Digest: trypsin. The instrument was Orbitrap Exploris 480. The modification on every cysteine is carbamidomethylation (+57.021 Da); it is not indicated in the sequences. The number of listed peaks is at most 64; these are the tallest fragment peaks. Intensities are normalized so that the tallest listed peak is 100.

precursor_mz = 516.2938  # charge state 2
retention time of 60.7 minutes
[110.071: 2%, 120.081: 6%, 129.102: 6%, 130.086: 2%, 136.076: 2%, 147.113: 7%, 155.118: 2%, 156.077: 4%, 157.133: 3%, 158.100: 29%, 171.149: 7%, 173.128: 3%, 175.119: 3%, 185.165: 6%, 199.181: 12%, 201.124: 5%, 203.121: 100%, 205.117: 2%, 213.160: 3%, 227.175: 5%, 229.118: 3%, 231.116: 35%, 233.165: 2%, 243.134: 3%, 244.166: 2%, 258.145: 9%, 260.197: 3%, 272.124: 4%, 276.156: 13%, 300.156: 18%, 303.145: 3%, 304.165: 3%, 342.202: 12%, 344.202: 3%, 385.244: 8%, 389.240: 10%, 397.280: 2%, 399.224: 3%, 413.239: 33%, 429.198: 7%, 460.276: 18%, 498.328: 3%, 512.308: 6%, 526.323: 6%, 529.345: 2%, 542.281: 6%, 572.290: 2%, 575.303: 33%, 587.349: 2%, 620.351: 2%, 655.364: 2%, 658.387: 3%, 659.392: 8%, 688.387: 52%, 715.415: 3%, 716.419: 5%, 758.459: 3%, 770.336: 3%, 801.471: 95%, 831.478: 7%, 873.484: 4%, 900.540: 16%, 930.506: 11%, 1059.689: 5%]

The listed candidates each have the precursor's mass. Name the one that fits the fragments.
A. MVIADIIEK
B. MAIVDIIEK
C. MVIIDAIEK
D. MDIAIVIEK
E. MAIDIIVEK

The answer is MVIIDAIEK, option C. A count of matched b and y ions gives 8 for A, 5 for B, 10 for C, 4 for D and 4 for E.

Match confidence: 99%
Labelled peaks: a2+ at 203.121 | y7+ at 801.471 | y6+ at 688.387 | b2+ at 231.116 | int. IIDA at 413.239 | y5+ at 575.303 | y4+ at 460.276 | int. IDA at 300.156 | y8+ at 900.540 | y2+ at 276.156 | int. IID at 342.202 | int. II-CO at 199.181 | y3+ at 389.240 | y2-H2O+ at 258.145 | int. DAIE at 429.198 | y1+ at 147.113 | y1-H2O+ at 129.102 | int. VI-CO at 185.165 | int. II at 227.175 | int. ID-CO at 201.124 | int. ID at 229.118 | int. VI at 213.160 | b3+ at 344.202 | int. IE at 243.134 | y1-NH3+ at 130.086